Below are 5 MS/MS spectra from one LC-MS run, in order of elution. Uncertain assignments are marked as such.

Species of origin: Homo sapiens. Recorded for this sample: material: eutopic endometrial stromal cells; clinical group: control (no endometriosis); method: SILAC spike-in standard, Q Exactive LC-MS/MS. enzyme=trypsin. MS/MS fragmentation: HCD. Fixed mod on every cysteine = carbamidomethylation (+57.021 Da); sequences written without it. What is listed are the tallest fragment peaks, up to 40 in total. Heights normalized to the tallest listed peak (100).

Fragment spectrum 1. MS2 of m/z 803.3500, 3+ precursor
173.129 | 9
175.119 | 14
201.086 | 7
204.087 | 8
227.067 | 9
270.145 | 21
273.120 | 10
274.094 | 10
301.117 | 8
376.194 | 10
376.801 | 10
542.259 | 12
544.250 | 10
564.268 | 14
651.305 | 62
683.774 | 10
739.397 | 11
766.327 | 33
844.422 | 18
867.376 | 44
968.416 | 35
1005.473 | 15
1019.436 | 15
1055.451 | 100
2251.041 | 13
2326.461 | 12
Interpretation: SSLSGQSSM[+15.9949]SGQTVSTTDSSTSNR [fairly confident, 90%]
Chemical formula: C90H154N30O45S | Backbone bonds with an ion: 8 of 23
Peak identities: {"y1": 175.119, "y3": 376.194, "y5": 564.268, "y6": 651.305, "y7": 766.327, "y8": 867.376, "y10": 1055.451, "b10": 968.416, "b3-H2O": 270.145, "b6-H2O": 542.259, "internal-SGQ": 273.120}

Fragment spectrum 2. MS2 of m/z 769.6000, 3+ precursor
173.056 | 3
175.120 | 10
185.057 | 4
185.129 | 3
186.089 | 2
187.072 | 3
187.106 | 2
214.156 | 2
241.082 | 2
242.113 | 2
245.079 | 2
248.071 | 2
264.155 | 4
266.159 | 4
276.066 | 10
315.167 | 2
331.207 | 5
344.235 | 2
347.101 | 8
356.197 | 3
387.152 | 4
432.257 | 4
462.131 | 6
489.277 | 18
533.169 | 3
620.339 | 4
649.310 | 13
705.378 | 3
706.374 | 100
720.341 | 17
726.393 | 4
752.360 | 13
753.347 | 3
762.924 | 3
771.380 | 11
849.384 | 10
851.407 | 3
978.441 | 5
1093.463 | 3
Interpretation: CDADADCM[+15.9949]DGSDEEACGTGVR [confident, 99%]
Chemical formula: C83H131N27O42S4 | Backbone bonds with an ion: 13 of 20
Peak identities: {"y1": 175.120, "y3": 331.207, "y4": 432.257, "y5": 489.277, "y6": 649.310, "y7": 720.341, "y8": 849.384, "y9": 978.441, "y10": 1093.463, "b2": 276.066, "b3": 347.101, "b4": 462.131, "b5": 533.169, "a2": 248.071, "internal-GTGV": 315.167}

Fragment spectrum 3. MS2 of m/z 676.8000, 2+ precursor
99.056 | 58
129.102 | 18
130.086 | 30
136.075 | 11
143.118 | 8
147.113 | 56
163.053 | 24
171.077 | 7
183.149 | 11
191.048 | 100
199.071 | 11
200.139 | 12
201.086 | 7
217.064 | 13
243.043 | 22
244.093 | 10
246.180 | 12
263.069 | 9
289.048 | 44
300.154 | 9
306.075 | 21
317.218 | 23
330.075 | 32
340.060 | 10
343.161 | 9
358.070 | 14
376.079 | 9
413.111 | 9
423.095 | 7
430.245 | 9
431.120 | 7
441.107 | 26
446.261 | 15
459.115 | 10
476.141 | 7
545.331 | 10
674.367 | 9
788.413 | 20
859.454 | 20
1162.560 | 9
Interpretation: [+43.0058]-M[+15.9949]DSTANEVEAVK [confident, 99%]
Chemical formula: C53H89N15O24S | Backbone bonds with an ion: 10 of 11
Peak identities: {"y1": 147.113, "y2": 246.180, "y3": 317.218, "y4": 446.261, "y5": 545.331, "y6": 674.367, "y7": 788.413, "y8": 859.454, "y11": 1162.560, "b1": 191.048, "b2": 306.075, "y1-H2O": 129.102, "y1-NH3": 130.086, "b4-H2O": 476.141, "a1": 163.053, "internal-EA": 201.086, "internal-NE": 244.093, "internal-VEA": 300.154, "internal-NEV": 343.161}

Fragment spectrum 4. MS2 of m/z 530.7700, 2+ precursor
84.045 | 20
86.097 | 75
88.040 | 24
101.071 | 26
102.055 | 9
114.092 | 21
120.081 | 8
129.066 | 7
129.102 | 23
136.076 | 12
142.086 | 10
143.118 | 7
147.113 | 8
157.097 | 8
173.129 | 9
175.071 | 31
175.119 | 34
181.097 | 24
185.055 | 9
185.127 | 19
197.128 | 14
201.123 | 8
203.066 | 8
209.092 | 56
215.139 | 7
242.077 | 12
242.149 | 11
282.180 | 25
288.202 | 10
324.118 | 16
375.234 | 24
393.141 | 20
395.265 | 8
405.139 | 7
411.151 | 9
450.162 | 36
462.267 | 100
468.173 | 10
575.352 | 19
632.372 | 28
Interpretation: Q[+0.9840]PDSGISSIR [fairly confident, 90%] / QPDSGISSIR as its M+1 isotope [doubtful, 10%]
Chemical formula: C43H73N13O18 | Backbone bonds with an ion: 6 of 9
Peak identities (first sequence): {"y1": 175.119, "y2": 288.202, "y3": 375.234, "y4": 462.267, "y5": 575.352, "y6": 632.372, "b2-H2O": 209.092, "b3-H2O": 324.118, "b4-H2O": 411.151, "b5-H2O": 468.173, "a1": 102.055, "internal-IS-CO": 173.129, "internal-SS": 175.071, "internal-DS-H2O": 185.055, "internal-IS": 201.123, "internal-DS": 203.066, "immonium L/I": 86.097, "immonium D": 88.040}

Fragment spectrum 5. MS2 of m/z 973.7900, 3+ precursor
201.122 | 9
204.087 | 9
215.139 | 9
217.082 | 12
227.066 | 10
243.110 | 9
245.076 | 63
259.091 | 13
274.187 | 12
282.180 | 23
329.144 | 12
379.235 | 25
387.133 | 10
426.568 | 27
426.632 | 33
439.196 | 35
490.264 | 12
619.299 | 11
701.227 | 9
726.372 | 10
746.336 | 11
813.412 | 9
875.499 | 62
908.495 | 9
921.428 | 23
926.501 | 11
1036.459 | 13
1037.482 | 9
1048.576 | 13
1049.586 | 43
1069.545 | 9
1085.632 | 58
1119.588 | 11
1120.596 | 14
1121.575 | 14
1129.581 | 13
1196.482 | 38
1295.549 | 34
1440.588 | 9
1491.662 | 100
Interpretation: VVAQEAQSLGGQCVPVVCDSSQESEVR as its M+1 isotope [leaning, 80%] / VVAQEAQSLGGQ[+0.9840]CVPVVCDSSQESEVR [doubtful, 10%]
Peak identities (first sequence): {"y2": 274.187, "y4": 490.264, "y5": 619.299, "y8": 921.428, "y9": 1036.459, "y10": 1196.482, "y11": 1295.549, "y13": 1491.662, "y13²⁺": 746.336, "b7": 726.372, "b8": 813.412, "b9": 926.501, "b9-H2O": 908.495, "internal-GGQ": 243.110, "internal-AQE": 329.144}